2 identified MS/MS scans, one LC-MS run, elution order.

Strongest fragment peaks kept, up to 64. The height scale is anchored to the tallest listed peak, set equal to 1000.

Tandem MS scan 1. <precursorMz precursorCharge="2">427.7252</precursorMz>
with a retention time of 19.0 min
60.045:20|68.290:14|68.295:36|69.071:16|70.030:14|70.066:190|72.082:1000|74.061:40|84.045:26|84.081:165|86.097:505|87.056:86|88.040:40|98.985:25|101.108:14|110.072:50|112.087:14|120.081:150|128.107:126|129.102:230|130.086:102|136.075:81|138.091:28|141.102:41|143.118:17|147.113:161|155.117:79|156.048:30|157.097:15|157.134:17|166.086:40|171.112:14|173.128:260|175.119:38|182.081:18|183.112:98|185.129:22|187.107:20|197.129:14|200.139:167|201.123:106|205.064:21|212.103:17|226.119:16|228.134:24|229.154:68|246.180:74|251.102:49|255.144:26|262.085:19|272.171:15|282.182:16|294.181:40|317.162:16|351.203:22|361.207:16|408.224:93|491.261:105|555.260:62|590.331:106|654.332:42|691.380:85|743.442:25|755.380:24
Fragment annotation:
imm. V	72.082
a2	173.128
y1-H2O	129.102
imm. K-NH3	84.081
y1	147.113
imm. F	120.081
y6-CH4SO	590.331
b2	201.123
y5-CH4SO	491.261
y1-NH3	130.086
b2-H2O	183.112
y4	408.224
y7-CH4SO	691.380
y5	555.260
y6	654.332
imm. T	74.061
y2	294.181
y7	755.380
y3	351.203
internal M(+15.99)G	205.064
internal M(+15.99)GG	262.085
b3-H2O	282.182
imm. K	101.108
Proposed peptide: VTVM(+15.99)GGFK
Confidence in the match: almost certain, 99%
Bonds covered: 7 of 7 | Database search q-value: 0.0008 | Protein: Glycoprotein hormones alpha chain (CGA, P01215)

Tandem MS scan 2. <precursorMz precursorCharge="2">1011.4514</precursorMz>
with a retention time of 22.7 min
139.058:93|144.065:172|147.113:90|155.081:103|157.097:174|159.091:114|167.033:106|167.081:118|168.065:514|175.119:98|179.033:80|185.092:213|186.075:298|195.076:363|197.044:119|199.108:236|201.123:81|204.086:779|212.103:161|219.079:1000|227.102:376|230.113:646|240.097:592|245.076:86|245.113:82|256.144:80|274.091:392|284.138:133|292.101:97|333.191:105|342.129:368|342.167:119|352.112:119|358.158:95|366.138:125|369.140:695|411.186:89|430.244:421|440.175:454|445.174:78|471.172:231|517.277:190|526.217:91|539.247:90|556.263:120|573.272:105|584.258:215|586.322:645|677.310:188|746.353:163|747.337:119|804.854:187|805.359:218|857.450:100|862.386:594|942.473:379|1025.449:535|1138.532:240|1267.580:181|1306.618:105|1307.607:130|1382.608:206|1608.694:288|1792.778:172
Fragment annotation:
b2	230.113
y7	862.386
y8	1025.449
y3	430.244
internal PED	342.129
y13	1608.694
y9	1138.532
internal PEDE	471.172
y6	805.359
internal PEDEL	584.258
y11	1382.608
y4	517.277
y5	677.310
y13++	804.854
y10	1267.580
y15	1792.778
b2-H2O	212.103
imm. W	159.091
y2	333.191
internal DEL	358.158
internal PSPED	526.217
y1	147.113
internal PSPE	411.186
Proposed peptide: TQPSPEDELYGQC(+57.02)SPWK
Confidence in the match: almost certain, 99%
Bonds covered: 13 of 16 | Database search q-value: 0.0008 | Protein: Folate receptor gamma (FOLR3, P41439)

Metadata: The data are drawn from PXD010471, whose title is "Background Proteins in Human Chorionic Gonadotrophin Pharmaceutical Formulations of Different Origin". The sample is from Homo sapiens. Cleavage enzyme: trypsin. MS2 spectra: HCD, acquired on Q Exactive.